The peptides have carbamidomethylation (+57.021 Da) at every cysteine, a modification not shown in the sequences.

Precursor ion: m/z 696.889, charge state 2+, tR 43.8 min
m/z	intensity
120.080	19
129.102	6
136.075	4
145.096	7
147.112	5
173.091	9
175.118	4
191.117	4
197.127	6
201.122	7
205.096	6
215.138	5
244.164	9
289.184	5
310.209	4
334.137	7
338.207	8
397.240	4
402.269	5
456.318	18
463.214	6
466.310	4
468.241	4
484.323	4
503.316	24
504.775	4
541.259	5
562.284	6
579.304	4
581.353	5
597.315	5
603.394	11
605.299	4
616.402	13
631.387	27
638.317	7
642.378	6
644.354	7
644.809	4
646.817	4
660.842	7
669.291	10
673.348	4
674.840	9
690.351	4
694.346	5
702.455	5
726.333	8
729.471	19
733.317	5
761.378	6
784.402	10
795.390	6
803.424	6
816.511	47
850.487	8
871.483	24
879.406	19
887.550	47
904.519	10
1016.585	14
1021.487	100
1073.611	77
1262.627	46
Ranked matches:
  TAFGEASLLTLAAK, probability 99%
Modified residues: none; Calculated mass: 1391.7660 Da; Explained intensity: 37%; Stretches of unproven order: T1-A2, S7-L8
Fragment assignments:
120.080	19	immonium F
129.102	6	y1-H2O
136.075	4	unassigned
145.096	7	a2
147.112	5	y1
173.091	9	b2
175.118	4	unassigned
191.117	4	unassigned
197.127	6	unassigned
201.122	7	y2-NH3
205.096	6	unassigned
215.138	5	unassigned
244.164	9	unassigned
289.184	5	y3
310.209	4	unassigned
334.137	7	internal FGE
338.207	8	unassigned
397.240	4	unassigned
402.269	5	y4
456.318	18	unassigned
463.214	6	unassigned
466.310	4	unassigned
468.241	4	unassigned
484.323	4	unassigned
503.316	24	y5
504.775	4	unassigned
541.259	5	unassigned
562.284	6	unassigned
579.304	4	unassigned
581.353	5	unassigned
597.315	5	unassigned
603.394	11	unassigned
605.299	4	unassigned
616.402	13	y6
631.387	27	unassigned
638.317	7	unassigned
642.378	6	unassigned
644.354	7	unassigned
644.809	4	unassigned
646.817	4	unassigned
660.842	7	unassigned
669.291	10	unassigned
673.348	4	unassigned
674.840	9	unassigned
690.351	4	unassigned
694.346	5	unassigned
702.455	5	unassigned
726.333	8	unassigned
729.471	19	unassigned
733.317	5	unassigned
761.378	6	unassigned
784.402	10	unassigned
795.390	6	unassigned
803.424	6	unassigned
816.511	47	y8
850.487	8	unassigned
871.483	24	unassigned
879.406	19	unassigned
887.550	47	y9
904.519	10	unassigned
1016.585	14	y10
1021.487	100	unassigned
1073.611	77	y11
1262.627	46	unassigned
Another precursor seems to contribute: RIITFVSSIGNVINHDPETNEYLR (4+), giving y1 at 175.118, b4 at 484.323, b5 at 631.387, y5 at 694.346, y6 at 795.390, b8 at 904.519, y8 at 1021.487

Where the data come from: Sample source (organism): Polytomella sp. SAG 198.80. Sample conditions: strain: SAG 198.80; material: cells; medium: HAP medium with acetate (1 gC/L); time: exponential growth phase. Peptides were produced with trypsin as the protease. MS used: Q Exactive HF.